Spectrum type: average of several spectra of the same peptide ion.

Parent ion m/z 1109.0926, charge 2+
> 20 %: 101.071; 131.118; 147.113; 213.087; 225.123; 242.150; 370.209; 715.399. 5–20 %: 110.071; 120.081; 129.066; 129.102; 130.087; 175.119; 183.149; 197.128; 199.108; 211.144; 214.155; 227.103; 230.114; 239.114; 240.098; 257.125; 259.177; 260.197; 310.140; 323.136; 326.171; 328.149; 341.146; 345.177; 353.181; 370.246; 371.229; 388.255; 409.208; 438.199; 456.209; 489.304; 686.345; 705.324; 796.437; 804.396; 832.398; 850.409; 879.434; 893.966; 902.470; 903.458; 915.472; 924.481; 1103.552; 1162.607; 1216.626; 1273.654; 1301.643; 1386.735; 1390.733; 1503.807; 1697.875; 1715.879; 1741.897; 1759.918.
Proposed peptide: LQQPDIVETLITLPETQLK plus a potassium ion in place of a proton (+37.956 Da), site not determined
P(correct): 0.90
Also possible: none found
Peak identities:
242.150	b2
715.399	y6
101.071	imm. Q
225.123	b2-NH3
370.209	b3
147.113	y1
260.197	y2
456.209	internal PETQ
326.171	internal PDI
129.102	y1-H2O
489.304	y4
214.155	a2
130.087	y1-NH3
371.229	y3-NH3
328.149	internal PET
388.255	y3
353.181	b3-NH3
370.246	y3-H2O
341.146	internal QPD
310.140	internal PET-H2O

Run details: The sample is from Escherichia coli. Peptide fragmentation: HCD.